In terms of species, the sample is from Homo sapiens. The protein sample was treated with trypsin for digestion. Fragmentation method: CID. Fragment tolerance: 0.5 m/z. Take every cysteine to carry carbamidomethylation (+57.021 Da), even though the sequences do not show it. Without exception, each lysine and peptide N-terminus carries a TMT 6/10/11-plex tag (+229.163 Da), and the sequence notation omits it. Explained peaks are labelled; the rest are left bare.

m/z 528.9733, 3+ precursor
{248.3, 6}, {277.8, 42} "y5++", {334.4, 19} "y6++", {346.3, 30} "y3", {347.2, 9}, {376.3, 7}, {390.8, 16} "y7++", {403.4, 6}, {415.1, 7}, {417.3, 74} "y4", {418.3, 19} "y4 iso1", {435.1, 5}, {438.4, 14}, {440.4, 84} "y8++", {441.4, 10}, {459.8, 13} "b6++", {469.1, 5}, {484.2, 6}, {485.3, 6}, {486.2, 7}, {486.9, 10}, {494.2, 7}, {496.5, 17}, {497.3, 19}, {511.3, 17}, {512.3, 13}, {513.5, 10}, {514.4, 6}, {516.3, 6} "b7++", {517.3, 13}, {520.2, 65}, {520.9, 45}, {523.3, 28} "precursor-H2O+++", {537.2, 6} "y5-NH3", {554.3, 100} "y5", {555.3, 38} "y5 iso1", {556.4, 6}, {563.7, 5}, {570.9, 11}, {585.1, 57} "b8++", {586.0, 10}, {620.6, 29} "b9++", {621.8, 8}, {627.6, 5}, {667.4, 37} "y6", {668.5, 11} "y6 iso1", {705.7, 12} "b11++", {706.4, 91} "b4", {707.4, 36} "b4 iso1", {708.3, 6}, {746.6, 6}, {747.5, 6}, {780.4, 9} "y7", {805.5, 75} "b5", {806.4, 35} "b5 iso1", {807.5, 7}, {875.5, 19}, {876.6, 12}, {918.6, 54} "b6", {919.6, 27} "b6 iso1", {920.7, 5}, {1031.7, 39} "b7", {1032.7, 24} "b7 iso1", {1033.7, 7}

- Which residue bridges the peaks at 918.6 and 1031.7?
  With a residue mass of 113.1, leucine or isoleucine (L/I) matches the gap of 113.1.

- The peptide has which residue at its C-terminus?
  It is arginine (R).

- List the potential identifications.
  LFTDVLLHAGNR (0.99)